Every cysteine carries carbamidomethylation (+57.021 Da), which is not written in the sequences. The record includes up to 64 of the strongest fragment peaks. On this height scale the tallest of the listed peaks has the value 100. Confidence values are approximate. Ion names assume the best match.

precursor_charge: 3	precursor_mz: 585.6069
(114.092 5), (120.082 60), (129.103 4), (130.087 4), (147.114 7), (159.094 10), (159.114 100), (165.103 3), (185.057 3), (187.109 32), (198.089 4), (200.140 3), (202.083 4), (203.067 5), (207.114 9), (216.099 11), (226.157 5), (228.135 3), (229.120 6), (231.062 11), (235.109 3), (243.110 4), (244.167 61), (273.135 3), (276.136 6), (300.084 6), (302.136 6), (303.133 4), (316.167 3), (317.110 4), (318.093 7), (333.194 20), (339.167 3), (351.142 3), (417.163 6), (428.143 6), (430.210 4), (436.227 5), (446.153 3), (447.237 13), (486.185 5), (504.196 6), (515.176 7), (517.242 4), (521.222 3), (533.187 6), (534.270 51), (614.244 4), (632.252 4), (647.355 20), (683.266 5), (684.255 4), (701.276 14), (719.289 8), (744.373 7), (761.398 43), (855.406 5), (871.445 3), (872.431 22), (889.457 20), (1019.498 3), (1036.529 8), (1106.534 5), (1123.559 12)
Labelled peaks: 159.114 is a_2; 120.082 is Imm-F; 534.270 is y_4; 761.398 is y_6; 187.109 is b_2; 872.431 is y_7-NH3; 647.355 is y_5; 889.457 is y_7; 333.194 is y_2; 701.276 is b_7-H2O; 447.237 is y_3; 1123.559 is y_9; 216.099 is internal-SQ; 231.062 is internal-DD; 159.094 is Imm-W; 207.114 is internal-SF-CO; 719.289 is b_7; 1036.529 is y_8; 744.373 is y_6-NH3; 147.114 is y_1; 318.093 is internal-DDS; 302.136 is b_3; 504.196 is b_5; 417.163 is b_4; 276.136 is internal-FQ; 300.084 is internal-DDS-H2O; 1106.534 is y_9-NH3; 436.227 is y_7-H2O 2+; 486.185 is b_5-H2O; 203.067 is internal-DS; 198.089 is internal-SQ-H2O; 614.244 is b_6-H2O; 517.242 is y_4-NH3; 129.103 is y_1-H2O; 430.210 is y_3-NH3; 303.133 is internal-SQS; 632.252 is b_6; 130.087 is y_1-NH3; 243.110 is internal-QN; 202.083 is internal-SN; 446.153 is internal-DDSQ; 200.140 is internal-NL-CO; 871.445 is y_7-H2O; 185.057 is internal-DS-H2O; 235.109 is internal-SF; 228.135 is internal-NL; 316.167 is y_2-NH3; 1019.498 is y_8-NH3
Likeliest peptide: SVDDSQSFQNLSNWK
Match confidence: 99%
Not ruled out: nothing close
Calculated mass: 1753.7907 Da
Precursor error: +4.6 ppm
Intensity explained: 83%
Backbone bonds with an ion: 13 of 14
Source protein: Ras-related protein Rab-9A (RAB9A, P51151)
Protein's organism: Homo sapiens
Order not fixed by the main ion series: S1-V2

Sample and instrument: This one is from Homo sapiens. Fragmentation type: HCD.